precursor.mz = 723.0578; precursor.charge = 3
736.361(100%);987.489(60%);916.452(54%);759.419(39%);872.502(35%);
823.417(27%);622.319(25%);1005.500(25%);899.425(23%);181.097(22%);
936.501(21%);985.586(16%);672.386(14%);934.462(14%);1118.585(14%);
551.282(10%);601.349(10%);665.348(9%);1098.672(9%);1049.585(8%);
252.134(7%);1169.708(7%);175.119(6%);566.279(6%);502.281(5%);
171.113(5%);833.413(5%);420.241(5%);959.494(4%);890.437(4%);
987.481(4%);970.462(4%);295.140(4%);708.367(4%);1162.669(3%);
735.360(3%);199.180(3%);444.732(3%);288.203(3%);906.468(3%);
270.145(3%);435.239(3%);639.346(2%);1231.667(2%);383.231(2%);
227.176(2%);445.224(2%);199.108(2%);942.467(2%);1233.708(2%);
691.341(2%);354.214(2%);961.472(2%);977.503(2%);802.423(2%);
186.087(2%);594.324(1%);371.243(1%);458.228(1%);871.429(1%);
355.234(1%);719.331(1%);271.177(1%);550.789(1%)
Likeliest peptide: (+304.21)-DMANPTALLLSAVMM(+15.99)LR
Certainty: fairly high
Mods: a TMTpro tag on the N-terminus and oxidation on M15
Molecular formula: C87[13C]7H164N22[15N]2O27S3
Mass error: -0.9 ppm
Intensity explained: 90%
Cleavages seen: 15 of 16
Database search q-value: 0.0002
Fragment matches: y1 (175.119), y2 (288.203), y3 (435.239), y4 (566.279), y5 (665.348), y7 (823.417), y8 (936.501), y9 (1049.585), y10 (1162.669), y11 (1233.708), b1 (420.241), b2 (551.282), b3 (622.319), b4 (736.361), b5 (833.413), b6 (934.462), b7 (1005.500), b8 (1118.585), b9 (1231.667), y2-NH3 (271.177), y3-CH4SO (371.243), y4-CH4SO (502.281), y5-CH4SO (601.349), y6-CH4SO (672.386), y7-CH4SO (759.419), y8-CH4SO (872.502), y9-CH4SO (985.586), y10-CH4SO (1098.672), y11-CH4SO (1169.708), b4-NH3 (719.331), b6-H2O (916.452), b7-H2O (987.489), a3 (594.324), a4 (708.367), a6 (906.468), a7 (977.503), AV internal (171.113), PT-H2O internal (181.097), AN internal (186.087), PT internal (199.108), LL-CO internal (199.180), LL internal (227.176), PTA-H2O internal (252.134), PTA internal (270.145), PTAL internal (383.231)

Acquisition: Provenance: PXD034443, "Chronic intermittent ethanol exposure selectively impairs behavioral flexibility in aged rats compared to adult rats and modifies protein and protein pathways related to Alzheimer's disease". The analysed material came from Rattus norvegicus. Sample conditions: material: hippocampus; time: young adult (8 weeks old at start); tmt mix: ethanol gavage and water gavage rats; fraction: 2. Cleavage enzyme: trypsin. Mass spectrometer used: Q Exactive HF.